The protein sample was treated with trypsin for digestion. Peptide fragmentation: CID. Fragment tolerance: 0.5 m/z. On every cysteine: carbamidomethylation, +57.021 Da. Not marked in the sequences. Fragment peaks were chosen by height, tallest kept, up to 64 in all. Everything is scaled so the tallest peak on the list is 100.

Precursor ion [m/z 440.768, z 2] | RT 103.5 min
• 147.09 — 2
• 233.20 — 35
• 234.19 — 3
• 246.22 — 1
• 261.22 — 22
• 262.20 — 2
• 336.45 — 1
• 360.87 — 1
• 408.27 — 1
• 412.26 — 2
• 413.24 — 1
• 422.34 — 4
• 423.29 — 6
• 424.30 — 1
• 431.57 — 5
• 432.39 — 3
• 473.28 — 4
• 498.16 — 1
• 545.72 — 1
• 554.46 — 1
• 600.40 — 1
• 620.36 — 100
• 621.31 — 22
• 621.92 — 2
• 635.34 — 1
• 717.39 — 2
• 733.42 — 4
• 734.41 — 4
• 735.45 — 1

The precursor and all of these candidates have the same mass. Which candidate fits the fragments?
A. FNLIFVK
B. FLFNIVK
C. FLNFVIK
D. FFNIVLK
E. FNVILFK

The answer is B. Tally of matched b and y ions: 6 for A, 9 for B, 6 for C, 4 for D and 5 for E.

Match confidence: 99%
Annotation:
- 147.09: y1
- 233.20: a2
- 246.22: y2
- 261.22: b2
- 473.28: y4
- 620.36: y5
- 621.31: y5 13C
- 635.34: b5
- 733.42: y6
- 734.41: b6
- 735.45: b6 13C